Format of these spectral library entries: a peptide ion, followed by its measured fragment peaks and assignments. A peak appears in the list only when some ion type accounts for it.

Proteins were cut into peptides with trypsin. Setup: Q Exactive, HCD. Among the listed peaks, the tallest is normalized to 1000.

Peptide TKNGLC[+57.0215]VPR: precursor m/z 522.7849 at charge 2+
133.043 (52) immonium C(cam)
158.093 (56) y1-NH3
175.119 (303) y1
212.139 (90) b2-H2O
213.123 (38) b2-NH3
230.150 (179) b2
255.145 (217) y2-NH3
272.172 (195) y2
285.157 (83) internal-NGL
327.167 (30) b3-NH3
331.141 (44) internal-GLC[+57.0215]
344.194 (56) b3
371.240 (54) y3
445.187 (73) internal-NGLC[+57.0215]
463.751 (33) y8-NH3^2
472.260 (50) y8^2
531.270 (192) y4
644.356 (84) y5
701.377 (441) y6
798.393 (153) y7-NH3
815.420 (1000) y7
Match probability: 0.99

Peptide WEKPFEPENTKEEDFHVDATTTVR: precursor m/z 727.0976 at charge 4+
120.081 (277) immonium F
159.092 (487) immonium W
175.119 (244) y1
262.139 (52) b4-H2O^2
288.136 (142) a2
316.129 (211) b2
341.145 (131) internal-PEN
352.163 (57) internal-HVD
374.171 (402) internal-PFE
384.201 (63) internal-FHV
409.200 (74) b6^2
427.198 (116) b3-NH3
442.194 (68) internal-PENT
476.279 (134) y4
500.266 (204) y9^2
570.291 (67) internal-PENTK
573.799 (127) y10^2
577.332 (183) y5
600.267 (80) internal-PFEPE
648.369 (621) y6
696.999 (86) y18^3
697.336 (137) y18^3+i
751.346 (50) y13-H2O^2
760.357 (88) y13^2
763.395 (1000) y7
817.388 (78) b6
821.389 (48) y21^3
824.400 (101) y14^2
862.463 (745) y8
874.934 (51) y15^2
931.948 (73) y16^2
999.525 (174) y9
1035.993 (61) y18-H2O^2
1044.997 (225) y18^2
1146.592 (138) y10
1261.625 (74) y11
1390.668 (82) y12
1519.706 (109) y13
Match probability: 0.99